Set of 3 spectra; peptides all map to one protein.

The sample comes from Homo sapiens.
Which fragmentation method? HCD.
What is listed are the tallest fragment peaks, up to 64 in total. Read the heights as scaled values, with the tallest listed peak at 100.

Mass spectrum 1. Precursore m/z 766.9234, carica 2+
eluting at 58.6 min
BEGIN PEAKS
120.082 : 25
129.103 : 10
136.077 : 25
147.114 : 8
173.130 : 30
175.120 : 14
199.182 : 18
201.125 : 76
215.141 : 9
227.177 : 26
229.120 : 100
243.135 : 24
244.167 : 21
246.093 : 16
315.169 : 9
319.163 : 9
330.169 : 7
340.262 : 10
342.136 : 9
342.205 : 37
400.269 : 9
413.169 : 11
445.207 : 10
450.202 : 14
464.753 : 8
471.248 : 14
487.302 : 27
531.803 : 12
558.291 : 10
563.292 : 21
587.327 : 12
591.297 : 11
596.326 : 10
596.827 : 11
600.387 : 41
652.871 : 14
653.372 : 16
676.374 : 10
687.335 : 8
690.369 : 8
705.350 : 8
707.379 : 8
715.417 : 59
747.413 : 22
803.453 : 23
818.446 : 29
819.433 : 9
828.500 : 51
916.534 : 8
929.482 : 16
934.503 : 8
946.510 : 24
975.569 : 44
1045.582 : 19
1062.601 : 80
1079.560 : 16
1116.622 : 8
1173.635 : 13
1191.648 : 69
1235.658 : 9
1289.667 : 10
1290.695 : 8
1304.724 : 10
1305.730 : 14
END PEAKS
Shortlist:
- DLIESFLDISRPK [0.99]
Fragment ions:
y1: 147.114
y2: 244.167
y3: 400.269
y4: 487.302
y5: 600.387
y6: 715.417
y7: 828.500
y8: 975.569
y9: 1062.601
y9²⁺: 531.803
y10: 1191.648
y10²⁺: 596.326
y11: 1304.724
y11²⁺: 652.871
b2: 229.120
b3: 342.205
b4: 471.248
b6: 705.350
y1-H2O: 129.103
y9-NH3: 1045.582
y10-H2O: 1173.635
b6-H2O: 687.335
a2: 201.125
internal LI-CO: 199.182
internal IE-CO: 215.141
internal LI: 227.177
internal IE: 243.135
internal IES: 330.169
immonium F: 120.082
y10²⁺ 13C: 596.827
y11²⁺ 13C: 653.372
y11 13C: 1305.730

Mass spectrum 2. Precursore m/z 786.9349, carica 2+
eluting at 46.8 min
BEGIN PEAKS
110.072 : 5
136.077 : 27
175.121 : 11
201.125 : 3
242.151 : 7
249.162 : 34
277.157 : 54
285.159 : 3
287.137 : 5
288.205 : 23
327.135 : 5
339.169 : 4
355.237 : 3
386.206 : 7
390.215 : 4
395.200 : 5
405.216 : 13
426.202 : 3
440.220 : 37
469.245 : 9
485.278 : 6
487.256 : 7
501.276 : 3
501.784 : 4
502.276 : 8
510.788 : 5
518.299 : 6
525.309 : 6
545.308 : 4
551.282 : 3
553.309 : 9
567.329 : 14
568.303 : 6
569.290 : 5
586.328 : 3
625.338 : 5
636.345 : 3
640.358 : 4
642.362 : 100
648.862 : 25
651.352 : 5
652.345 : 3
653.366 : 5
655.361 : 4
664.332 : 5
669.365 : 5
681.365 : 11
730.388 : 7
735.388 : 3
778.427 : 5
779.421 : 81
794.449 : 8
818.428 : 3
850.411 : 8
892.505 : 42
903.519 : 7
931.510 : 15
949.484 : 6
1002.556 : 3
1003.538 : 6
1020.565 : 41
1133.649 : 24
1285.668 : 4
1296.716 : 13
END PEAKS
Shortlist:
- LYYLQIHPQELR [0.99]
Fragment ions:
y1: 175.121
y2: 288.205
y4: 545.308
y5: 642.362
y6: 779.421
y6²⁺: 390.215
y7: 892.505
y8: 1020.565
y8²⁺: 510.788
y9: 1133.649
y9²⁺: 567.329
y10: 1296.716
y10²⁺: 648.862
y11²⁺: 730.388
b2: 277.157
b3: 440.220
b4: 553.309
b5: 681.365
b6: 794.449
b7: 931.510
b10: 1285.668
y5-NH3: 625.338
y8-H2O: 1002.556
y8-NH3: 1003.538
y8-H2O²⁺: 501.784
y8-NH3²⁺: 502.276
a2: 249.162
a4: 525.309
a5: 653.366
a7: 903.519
prec-NH3²⁺: 778.427
internal LQ: 242.151
internal YY: 327.135
internal LQI: 355.237
internal YLQ: 405.216
internal YLQI: 518.299
immonium H: 110.072
immonium Y: 136.077

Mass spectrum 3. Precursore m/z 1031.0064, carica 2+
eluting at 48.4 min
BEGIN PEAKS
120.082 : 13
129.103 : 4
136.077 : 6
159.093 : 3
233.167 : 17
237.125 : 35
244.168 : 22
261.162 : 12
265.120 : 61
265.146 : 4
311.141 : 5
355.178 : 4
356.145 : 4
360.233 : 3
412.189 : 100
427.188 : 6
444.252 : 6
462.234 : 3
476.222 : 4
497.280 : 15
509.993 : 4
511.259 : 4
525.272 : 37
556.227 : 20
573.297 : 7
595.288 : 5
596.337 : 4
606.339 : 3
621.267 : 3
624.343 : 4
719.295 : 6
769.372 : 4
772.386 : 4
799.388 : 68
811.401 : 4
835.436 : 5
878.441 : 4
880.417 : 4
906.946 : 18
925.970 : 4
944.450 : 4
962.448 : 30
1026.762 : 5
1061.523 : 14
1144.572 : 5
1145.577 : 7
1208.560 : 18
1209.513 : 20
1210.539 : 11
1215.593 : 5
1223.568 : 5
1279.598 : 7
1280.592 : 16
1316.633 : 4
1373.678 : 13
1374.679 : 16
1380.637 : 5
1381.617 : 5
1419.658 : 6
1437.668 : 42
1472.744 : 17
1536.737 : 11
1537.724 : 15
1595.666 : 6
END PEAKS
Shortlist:
- TYFIVGTAM[+15.9949]VYPEEAEPK [0.99]
Fragment ions:
y2: 244.168
y4: 444.252
y5: 573.297
y7: 799.388
y8: 962.448
y9: 1061.523
y10: 1208.560
y11: 1279.598
y12: 1380.637
y13: 1437.668
y14: 1536.737
b2: 265.120
b3: 412.189
b4: 525.272
b5: 624.343
y1-H2O: 129.103
y8-H2O: 944.450
y11-CH4SO: 1215.593
y13-CH4SO: 1373.678
y13-H2O: 1419.658
y14-CH4SO: 1472.744
b5-H2O: 606.339
b8-H2O: 835.436
a2: 237.125
a4: 497.280
internal FI-CO: 233.167
internal FI: 261.162
internal YF: 311.141
internal PEE: 356.145
internal FIV: 360.233
internal PEEA: 427.188
internal PEEAE: 556.227
immonium F: 120.082
immonium Y: 136.077
y13-CH4SO 13C: 1374.679

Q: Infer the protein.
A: DNA damage-binding protein 1 (DDB1, Q16531).

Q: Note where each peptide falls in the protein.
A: LYYLQIHPQELR (516-527), TYFIVGTAMVYPEEAEPK (827-844), DLIESFLDISRPK (1092-1104).

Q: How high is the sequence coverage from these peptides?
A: 4% (43 of 1140 residues).